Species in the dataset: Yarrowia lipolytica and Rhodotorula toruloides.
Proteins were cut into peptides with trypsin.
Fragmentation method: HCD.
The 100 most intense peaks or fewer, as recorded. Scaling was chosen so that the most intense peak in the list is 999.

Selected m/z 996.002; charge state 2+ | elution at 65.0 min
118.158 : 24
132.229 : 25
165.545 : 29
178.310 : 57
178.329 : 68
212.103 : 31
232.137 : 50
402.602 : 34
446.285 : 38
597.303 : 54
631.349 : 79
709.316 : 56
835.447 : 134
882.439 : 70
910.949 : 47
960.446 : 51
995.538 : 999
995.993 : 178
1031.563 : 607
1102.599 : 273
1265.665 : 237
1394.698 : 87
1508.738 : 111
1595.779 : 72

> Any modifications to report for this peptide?
No reportable modification.

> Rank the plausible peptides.
LGGPASNEYAPVGFGATGIGR, probability 0.99

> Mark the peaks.
212.103 internal GGP; 232.137 y2; 597.303 b7; 631.349 y7; 709.316 b8-NH3; 835.447 y9; 882.439 y18++; 910.949 y19++; 960.446 b10; 1031.563 y11; 1102.599 y12; 1265.665 y13; 1394.698 y14; 1508.738 y15; 1595.779 y16